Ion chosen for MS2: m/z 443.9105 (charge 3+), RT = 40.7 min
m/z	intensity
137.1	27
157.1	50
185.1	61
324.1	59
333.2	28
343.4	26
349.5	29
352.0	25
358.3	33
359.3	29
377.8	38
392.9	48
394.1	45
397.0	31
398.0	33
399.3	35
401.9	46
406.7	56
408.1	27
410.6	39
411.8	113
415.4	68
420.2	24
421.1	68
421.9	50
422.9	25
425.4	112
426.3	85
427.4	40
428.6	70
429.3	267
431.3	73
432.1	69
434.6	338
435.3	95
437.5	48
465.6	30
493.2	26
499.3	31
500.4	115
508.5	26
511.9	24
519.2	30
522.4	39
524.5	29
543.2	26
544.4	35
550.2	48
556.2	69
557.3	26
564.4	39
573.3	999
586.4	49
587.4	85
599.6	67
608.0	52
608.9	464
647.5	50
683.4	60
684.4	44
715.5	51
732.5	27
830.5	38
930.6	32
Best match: LASKPDAFAPNAK
Confidence: 0.99
Modified residues: none; Chemical formula: C60H96N16O18; Bonds covered: 6 of 12; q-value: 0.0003; From protein: Acetolactate synthase (ilvB, A0A0H3K9N7); Residues: 315-327; Protein's organism: Staphylococcus aureus; Precursor neutral mass: 1328.710 Da
Assignments:
b2 185.1
y4 429.3
y5 500.4
y11^2 573.3
y12^2 608.9
y6 647.5
b7 683.4
b8 830.5
y9 930.6

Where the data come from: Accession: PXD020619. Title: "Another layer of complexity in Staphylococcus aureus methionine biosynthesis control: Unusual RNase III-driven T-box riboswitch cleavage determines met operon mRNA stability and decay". The biological material was derived from Staphylococcus aureus subsp. aureus str. Newman. Proteolysis: trypsin. The peptide ions were fragmented by CID. Fragment m/z values are accurate only to about 0.5.